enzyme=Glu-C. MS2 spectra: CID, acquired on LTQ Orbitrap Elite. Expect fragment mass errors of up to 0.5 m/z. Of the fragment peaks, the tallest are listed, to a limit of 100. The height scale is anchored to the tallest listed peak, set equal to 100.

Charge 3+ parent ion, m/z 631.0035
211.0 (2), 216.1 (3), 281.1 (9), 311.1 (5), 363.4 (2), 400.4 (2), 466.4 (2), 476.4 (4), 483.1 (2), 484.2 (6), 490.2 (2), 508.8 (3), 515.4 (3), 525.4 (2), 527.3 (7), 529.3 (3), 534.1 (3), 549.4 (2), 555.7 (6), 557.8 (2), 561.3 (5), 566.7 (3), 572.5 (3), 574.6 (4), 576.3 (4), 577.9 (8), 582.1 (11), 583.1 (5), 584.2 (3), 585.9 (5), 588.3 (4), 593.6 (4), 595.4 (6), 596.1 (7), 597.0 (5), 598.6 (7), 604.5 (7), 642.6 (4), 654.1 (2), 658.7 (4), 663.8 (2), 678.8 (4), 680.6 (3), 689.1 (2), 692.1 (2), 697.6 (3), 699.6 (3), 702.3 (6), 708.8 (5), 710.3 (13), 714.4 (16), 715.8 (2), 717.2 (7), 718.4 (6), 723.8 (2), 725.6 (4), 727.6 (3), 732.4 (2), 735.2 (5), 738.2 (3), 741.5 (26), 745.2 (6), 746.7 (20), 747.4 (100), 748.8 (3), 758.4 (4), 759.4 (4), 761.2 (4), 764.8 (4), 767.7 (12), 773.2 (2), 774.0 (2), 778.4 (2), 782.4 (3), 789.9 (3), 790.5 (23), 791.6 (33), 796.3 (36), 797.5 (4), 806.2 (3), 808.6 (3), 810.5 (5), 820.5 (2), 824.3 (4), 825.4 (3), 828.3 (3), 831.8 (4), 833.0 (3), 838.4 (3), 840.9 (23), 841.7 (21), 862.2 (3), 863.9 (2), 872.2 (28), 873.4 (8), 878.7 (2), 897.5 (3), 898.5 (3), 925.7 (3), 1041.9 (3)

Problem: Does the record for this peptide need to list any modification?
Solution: No, nothing to report.

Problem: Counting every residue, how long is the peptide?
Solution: The peptide is 16 residues long.

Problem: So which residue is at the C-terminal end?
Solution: Glutamate, i.e. E.

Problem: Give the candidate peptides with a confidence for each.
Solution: PIVYHLDKDGKYVSKE (confidence 0.99)

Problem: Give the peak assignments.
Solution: y12++ = 710.3, y13++ +Y = 791.6, y14++ +V = 840.9, b7+ = 838.4, b15++ = 872.2, b15+++ = 582.1

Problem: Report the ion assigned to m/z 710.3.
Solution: The annotation at m/z 710.3 is y12++, which stands for the last 12 residues (HLDKDGKYVSKE), charge 2+.

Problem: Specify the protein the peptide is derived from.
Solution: Phosphoglycerate mutase (gpm1, P36623), residues 192 to 207.

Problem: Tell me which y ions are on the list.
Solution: y12, y13 and y14.